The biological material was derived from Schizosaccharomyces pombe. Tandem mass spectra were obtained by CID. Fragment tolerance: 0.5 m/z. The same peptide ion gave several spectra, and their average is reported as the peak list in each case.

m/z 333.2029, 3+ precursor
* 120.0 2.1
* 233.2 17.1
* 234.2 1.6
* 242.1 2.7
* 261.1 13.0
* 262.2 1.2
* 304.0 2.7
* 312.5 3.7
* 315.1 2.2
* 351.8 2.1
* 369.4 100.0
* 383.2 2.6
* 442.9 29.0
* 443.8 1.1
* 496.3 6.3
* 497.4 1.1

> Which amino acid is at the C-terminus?
Arginine, symbol R.

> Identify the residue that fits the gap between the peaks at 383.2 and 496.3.
A gap of 113.1 fits leucine or isoleucine (L/I), residue mass 113.1.

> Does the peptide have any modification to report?
Modifications to report: none.

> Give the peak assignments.
383.2  y3+ +AHR
496.3  y4+ +L
369.4  y6++ +LQ
442.9  y7++ +F
261.1  b2+ +LF
233.2  a2+
120.0  F immonium
497.4  y4+ 13C

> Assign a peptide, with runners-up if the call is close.
1. LFLQLAHR	very high

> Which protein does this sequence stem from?
Large ribosomal subunit protein eL38B (rpl3802, Q09900), residues 10 to 17.

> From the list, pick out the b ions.
b2.